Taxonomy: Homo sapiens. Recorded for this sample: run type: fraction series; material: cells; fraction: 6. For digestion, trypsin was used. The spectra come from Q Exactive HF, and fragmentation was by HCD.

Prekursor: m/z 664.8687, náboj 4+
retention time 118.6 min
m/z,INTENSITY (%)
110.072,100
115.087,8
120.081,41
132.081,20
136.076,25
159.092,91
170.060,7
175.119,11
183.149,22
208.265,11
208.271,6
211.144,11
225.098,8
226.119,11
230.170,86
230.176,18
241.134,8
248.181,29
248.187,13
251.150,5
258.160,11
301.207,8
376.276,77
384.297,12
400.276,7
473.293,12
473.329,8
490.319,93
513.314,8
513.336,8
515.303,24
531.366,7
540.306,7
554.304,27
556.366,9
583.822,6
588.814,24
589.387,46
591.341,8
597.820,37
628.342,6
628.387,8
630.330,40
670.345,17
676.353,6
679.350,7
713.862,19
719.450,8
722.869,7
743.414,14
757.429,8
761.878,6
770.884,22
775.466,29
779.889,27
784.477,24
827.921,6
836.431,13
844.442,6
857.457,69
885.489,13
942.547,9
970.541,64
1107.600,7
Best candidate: (+229.16)-AVDDLNLHSYSNLPIWVNK(+229.16)
P(correct): 0.99
Modified residues: a TMT 6/10/11-plex tag on the N-terminus and a TMT 6/10/11-plex tag on K19; Calculated mass: 2655.4426 Da; Precursor error: +1.2 ppm; Cleavages seen: 17 of 18; Protein match: Cytoplasmic dynein 1 heavy chain 1 (DYNC1H1, Q14204); Precursor neutral mass: 2655.446 Da; Residues whose order the peaks leave open: P14-I15
Explained peaks: 376.276 = y(1), 490.319 = y(2), 589.387 = y(3), 775.466 = y(4), 301.207 = b(1), 400.276 = b(2), 515.303 = b(3), 630.330 = b(4), 743.414 = b(5), 857.457 = b(6), 970.541 = b(7), 1107.600 = b(8), 554.304 = b(8)++, 597.820 = b(9)++, 679.350 = b(10)++, 722.869 = b(11)++, 779.889 = b(12)++, 836.431 = b(13)++, 473.293 = y(2)-NH3, 588.814 = b(9)-H2O++, 670.345 = b(10)-H2O++, 713.862 = b(11)-H2O++, 770.884 = b(12)-H2O++, 827.921 = b(13)-NH3++, 942.547 = a(7), 183.149 = int. LP-CO, 211.144 = int. LP, 225.098 = int. HS, 251.150 = int. LH, 110.072 = imm H, 136.076 = imm Y, 159.092 = imm W, 230.170 = whole tag